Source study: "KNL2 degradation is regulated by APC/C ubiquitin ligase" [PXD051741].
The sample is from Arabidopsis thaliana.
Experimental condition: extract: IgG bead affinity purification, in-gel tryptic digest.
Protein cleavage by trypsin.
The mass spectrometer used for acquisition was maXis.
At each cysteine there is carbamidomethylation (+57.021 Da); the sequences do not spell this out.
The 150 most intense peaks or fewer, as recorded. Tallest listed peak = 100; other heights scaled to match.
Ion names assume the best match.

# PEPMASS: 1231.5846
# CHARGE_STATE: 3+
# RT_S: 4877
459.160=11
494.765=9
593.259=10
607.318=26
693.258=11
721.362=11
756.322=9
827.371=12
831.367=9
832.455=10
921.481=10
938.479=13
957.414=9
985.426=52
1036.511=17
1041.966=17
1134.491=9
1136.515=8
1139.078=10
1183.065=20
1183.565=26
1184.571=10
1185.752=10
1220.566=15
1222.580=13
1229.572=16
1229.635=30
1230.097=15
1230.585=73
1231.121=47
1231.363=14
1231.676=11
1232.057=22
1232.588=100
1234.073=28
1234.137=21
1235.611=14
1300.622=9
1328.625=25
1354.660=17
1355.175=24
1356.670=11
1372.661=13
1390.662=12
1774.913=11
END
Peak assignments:
b5 593.259
y5 607.318
y6 721.362
y8 921.481
b8 985.426
y9 1036.511
y21^2 1183.065
y21^2+i 1183.565
a11 1300.622
b11 1328.625
y24^2 1354.660
Putative IDs: {"SYNDITQYPVFPWIISDNSSESLDLSNPSTFR": "60%"}